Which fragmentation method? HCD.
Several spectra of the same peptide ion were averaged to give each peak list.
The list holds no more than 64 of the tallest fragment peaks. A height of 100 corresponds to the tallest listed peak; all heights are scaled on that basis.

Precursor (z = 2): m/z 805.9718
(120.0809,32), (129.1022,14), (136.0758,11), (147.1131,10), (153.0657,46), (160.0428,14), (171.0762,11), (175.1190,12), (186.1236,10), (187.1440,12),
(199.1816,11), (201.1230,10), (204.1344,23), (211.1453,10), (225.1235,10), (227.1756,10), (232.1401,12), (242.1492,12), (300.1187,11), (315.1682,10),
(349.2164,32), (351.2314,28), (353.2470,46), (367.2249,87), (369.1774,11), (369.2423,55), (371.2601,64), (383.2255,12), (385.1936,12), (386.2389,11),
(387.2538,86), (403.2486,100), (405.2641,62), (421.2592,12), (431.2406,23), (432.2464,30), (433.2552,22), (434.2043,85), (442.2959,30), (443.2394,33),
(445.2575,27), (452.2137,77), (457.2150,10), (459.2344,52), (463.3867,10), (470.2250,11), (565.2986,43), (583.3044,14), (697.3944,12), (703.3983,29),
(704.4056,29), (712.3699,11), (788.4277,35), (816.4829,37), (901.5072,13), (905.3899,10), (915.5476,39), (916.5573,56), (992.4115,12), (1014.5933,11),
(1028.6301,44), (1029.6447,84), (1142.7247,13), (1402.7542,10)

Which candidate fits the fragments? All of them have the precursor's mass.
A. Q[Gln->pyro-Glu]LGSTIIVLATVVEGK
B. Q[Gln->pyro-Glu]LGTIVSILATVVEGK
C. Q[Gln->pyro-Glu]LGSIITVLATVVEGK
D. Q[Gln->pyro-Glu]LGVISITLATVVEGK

A, peptide Q[Gln->pyro-Glu]LGSTIIVLATVVEGK. Per candidate, the matched b and y ions number 11 for A, 6 for B, 8 for C and 6 for D.

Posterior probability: 0.99
Annotation: {"147.11": "y1 +K", "204.13": "y2 +G", "432.25": "y4 +VE", "703.40": "y7 +ATV", "816.48": "y8 +L", "915.55": "y9 +V", "1028.63": "y10 +I", "225.12": "b2 +Q[Gln->pyro-Glu]L", "369.18": "b4 +GS", "470.23": "b5 +T", "583.30": "b6 +I", "129.10": "y1-H2O", "186.12": "y2-H2O", "315.17": "y3-H2O", "452.21": "b5-H2O", "565.30": "b6-H2O"}